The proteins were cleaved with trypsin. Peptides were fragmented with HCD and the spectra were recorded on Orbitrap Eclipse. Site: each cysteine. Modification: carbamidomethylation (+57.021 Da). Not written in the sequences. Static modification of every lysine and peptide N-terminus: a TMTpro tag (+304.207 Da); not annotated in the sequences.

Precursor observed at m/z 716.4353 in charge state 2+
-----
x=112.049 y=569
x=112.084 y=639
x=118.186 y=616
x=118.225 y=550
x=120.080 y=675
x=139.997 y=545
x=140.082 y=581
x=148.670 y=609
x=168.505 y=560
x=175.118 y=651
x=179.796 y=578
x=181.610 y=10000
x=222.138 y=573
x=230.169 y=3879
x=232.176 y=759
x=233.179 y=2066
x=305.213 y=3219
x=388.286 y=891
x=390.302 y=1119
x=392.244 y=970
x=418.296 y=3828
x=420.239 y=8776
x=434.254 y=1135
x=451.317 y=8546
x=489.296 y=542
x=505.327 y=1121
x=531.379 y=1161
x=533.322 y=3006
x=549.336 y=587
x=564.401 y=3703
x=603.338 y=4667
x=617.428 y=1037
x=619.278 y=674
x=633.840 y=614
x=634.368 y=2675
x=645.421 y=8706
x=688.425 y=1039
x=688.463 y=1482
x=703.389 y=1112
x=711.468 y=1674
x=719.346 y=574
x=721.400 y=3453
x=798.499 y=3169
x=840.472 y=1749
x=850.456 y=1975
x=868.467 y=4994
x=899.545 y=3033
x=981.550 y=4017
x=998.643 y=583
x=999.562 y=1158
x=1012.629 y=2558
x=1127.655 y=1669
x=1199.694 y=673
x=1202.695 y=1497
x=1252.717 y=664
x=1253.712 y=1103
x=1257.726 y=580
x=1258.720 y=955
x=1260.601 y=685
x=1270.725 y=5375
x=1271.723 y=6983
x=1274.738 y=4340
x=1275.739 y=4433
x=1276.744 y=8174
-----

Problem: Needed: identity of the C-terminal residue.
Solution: K = lysine.

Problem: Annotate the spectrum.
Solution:
451.317	y1 +K
564.401	y2 +L
711.468	y3 +F
798.499	y4 +S
899.545	y5 +T
1012.629	y6 +I
420.239	b1 +D
533.322	b2 +I
634.368	b3 +T
721.400	b4 +S
868.467	b5 +F
981.550	b6 +L
703.389	b4-H2O
850.456	b5-H2O
392.244	a1
505.327	a2
840.472	a5
120.080	immonium F
305.213	tag ion

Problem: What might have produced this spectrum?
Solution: {"DITSFLK": "very high, 99%"}

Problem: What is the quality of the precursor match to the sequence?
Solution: The calculated m/z is 716.4388, so the error is -4.9 ppm.